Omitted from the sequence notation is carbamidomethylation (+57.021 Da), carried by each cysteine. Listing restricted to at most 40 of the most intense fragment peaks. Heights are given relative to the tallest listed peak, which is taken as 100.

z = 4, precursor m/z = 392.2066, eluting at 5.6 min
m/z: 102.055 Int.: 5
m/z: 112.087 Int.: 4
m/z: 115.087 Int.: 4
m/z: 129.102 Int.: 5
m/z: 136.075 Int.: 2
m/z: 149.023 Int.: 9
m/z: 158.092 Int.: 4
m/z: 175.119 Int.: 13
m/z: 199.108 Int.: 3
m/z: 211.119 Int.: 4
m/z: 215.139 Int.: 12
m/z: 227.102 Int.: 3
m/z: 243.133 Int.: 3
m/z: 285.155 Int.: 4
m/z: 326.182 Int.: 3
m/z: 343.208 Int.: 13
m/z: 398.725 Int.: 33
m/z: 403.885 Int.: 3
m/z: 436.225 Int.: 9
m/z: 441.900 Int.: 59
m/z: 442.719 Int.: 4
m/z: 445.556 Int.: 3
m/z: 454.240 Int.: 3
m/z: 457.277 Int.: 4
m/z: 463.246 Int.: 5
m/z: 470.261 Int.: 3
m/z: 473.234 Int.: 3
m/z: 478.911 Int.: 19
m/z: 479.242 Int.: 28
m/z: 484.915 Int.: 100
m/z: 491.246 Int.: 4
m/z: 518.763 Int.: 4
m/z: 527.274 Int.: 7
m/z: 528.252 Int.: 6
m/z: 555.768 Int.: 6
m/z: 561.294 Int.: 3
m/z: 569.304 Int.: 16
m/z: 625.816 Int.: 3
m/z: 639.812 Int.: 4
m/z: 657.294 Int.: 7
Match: LENRQEARPEPAR
ID confidence: 0.99
Other contenders: none in contention
Mods: none
Precursor mass error: -6.2 ppm
Share of listed intensity explained: 71%
Backbone bonds with an ion: 9 of 12
From protein: Double-stranded RNA-specific adenosine deaminase (ADAR, P55265)
Protein's organism: Homo sapiens
Order taken from the database: A7-R8, P9-E10, P11-A12
Fragment annotation:
* 102.06 = immonium E
* 112.09 = immonium R-NH3
* 158.09 = y1-NH3
* 175.12 = y1
* 199.11 = int(PE-CO)
* 215.14 = a2
* 227.10 = int(PE)
* 243.13 = b2
* 285.16 = y5^2
* 326.18 = y3-NH3
* 343.21 = y3
* 398.73 = y7^2
* 403.89 = y10^3
* 441.90 = y11^3
* 454.24 = y4-H2O
* 463.25 = y8^2
* 484.92 = y12^3
* 518.76 = y9-NH3^2
* 527.27 = y9^2
* 528.25 = int(ENRQ)
* 569.30 = y5

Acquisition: Biological source: Homo sapiens. Experimental condition: method: Q Exactive, LC-MS/MS. Enzyme used for proteolysis: trypsin. Acquired with HCD fragmentation.